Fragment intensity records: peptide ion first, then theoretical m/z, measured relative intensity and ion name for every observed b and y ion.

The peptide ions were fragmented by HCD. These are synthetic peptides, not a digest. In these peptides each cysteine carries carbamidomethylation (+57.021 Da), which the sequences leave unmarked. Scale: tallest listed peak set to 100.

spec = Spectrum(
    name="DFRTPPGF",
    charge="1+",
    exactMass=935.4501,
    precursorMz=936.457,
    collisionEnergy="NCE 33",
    mz=[263.103, 320.160, 417.213, 419.204, 518.261, 520.251, 674.362, 771.378, 821.430],
    rel_int=[5.0, 19.0, 100.0, 36.0, 6.0, 26.0, 14.0, 5.0, 96.0],
    annotation=["b2", "y3", "y4", "b3", "y5", "b4", "y6", "b7", "y7"]
)

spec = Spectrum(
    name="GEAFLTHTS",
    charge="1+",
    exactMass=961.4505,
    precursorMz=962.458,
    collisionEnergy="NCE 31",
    mz=[258.108, 344.156, 405.177, 445.204, 558.288, 756.367, 857.415],
    rel_int=[65.0, 100.0, 18.0, 58.0, 22.0, 50.0, 55.0],
    annotation=["b3", "y3", "b4", "y4", "y5", "b7", "b8"]
)

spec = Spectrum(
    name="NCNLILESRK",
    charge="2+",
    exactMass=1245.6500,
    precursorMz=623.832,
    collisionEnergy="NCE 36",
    mz=[147.113, 275.081, 303.214, 389.124, 390.246, 502.208, 519.289, 566.811, 632.373, 745.457, 858.541, 972.584],
    rel_int=[7.0, 94.0, 3.0, 44.0, 44.0, 28.0, 32.0, 6.0, 100.0, 87.0, 41.0, 55.0],
    annotation=["y1", "b2", "y2", "b3", "y3", "b4", "y4", "y9(2+)", "y5", "y6", "y7", "y8"]
)

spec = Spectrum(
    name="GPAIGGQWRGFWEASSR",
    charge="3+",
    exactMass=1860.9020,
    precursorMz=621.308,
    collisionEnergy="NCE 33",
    mz=[155.081, 175.119, 226.119, 339.203, 349.183, 420.220, 549.263, 641.310, 733.850, 735.342, 762.361, 818.903, 854.421, 939.432],
    rel_int=[72.2, 13.9, 88.9, 5.6, 2.8, 19.4, 5.6, 2.8, 11.1, 13.9, 100.0, 30.6, 27.8, 11.1],
    annotation=["b2", "y1", "b3", "b4", "y3", "y4", "y5", "y10(2+)", "y12(2+)", "y6", "y13(2+)", "y14(2+)", "y15(2+)", "y8"]
)

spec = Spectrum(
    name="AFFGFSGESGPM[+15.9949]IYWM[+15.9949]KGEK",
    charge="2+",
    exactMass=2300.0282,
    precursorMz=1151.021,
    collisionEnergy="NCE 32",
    mz=[147.113, 219.113, 333.177, 366.181, 423.203, 461.272, 570.271, 608.307, 657.303, 657.815, 686.325, 794.387, 822.873, 843.367, 866.389, 930.399, 957.450, 968.434, 1041.969, 1070.534, 1314.622, 1371.644, 1458.676, 1587.718, 1644.740, 1731.772],
    rel_int=[16.0, 97.0, 100.0, 25.0, 100.0, 87.0, 26.0, 69.0, 12.0, 13.0, 9.0, 99.0, 12.0, 20.0, 20.0, 10.0, 92.0, 17.0, 18.0, 25.0, 34.0, 36.0, 41.0, 10.0, 12.0, 17.0],
    annotation=["y1", "b2", "y3", "b3", "b4", "y4", "b5", "y5", "b6", "y10(2+)", "y11(2+)", "y6", "y14(2+)", "b8", "y15(2+)", "b9", "y7", "y17(2+)", "y18(2+)", "y8", "y10", "y11", "y12", "y13", "y14", "y15"]
)

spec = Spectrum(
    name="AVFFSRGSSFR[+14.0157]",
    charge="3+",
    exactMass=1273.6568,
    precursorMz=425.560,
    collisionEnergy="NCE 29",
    mz=[171.113, 189.135, 405.714, 479.249, 543.772, 552.783, 567.289, 602.317],
    rel_int=[6.0, 2.0, 8.0, 24.0, 3.0, 100.0, 3.0, 4.0],
    annotation=["b2", "y1", "y7(2+)", "y8(2+)", "b10(2+)", "y9(2+)", "y5", "y10(2+)"]
)

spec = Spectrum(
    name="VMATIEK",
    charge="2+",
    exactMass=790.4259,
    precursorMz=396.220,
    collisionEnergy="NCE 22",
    mz=[147.113, 231.116, 276.155, 302.153, 346.686, 389.239, 490.287, 561.324, 692.365],
    rel_int=[2.0, 23.0, 4.0, 2.0, 3.0, 2.0, 8.0, 100.0, 48.0],
    annotation=["y1", "b2", "y2", "b3", "y6(2+)", "y3", "y4", "y5", "y6"]
)